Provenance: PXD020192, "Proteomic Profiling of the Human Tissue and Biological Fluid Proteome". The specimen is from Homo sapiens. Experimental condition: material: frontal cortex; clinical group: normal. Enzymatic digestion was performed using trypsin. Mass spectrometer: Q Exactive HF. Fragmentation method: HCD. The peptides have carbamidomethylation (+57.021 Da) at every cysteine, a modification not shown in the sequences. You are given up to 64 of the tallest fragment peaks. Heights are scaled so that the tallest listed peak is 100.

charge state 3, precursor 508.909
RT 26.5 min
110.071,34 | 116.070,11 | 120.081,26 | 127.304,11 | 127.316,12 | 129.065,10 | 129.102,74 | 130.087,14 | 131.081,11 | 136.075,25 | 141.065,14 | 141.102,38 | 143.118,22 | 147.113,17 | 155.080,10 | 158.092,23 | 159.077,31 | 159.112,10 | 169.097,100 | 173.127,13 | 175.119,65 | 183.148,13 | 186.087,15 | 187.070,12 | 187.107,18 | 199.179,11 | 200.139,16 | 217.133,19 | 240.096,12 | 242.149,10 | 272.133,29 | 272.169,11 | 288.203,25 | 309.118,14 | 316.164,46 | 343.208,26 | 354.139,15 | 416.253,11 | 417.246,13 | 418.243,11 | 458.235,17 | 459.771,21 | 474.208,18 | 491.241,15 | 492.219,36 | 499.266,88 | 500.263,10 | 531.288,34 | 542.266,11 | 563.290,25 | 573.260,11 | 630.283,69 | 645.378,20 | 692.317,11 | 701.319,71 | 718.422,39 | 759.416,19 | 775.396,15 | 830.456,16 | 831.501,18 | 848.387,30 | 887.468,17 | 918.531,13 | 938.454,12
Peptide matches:
* LQANCYEEVKDR: 0.65
Neutral mass: 1523.705 Da
Matched peaks: 136.075 [immonium Y], 158.092 [y(1)-NH3], 175.119 [y(1)], 242.149 [b(2)], 272.133 [y(2)-H2O], 418.243 [y(3)], 775.396 [y(6)], 938.454 [y(7)]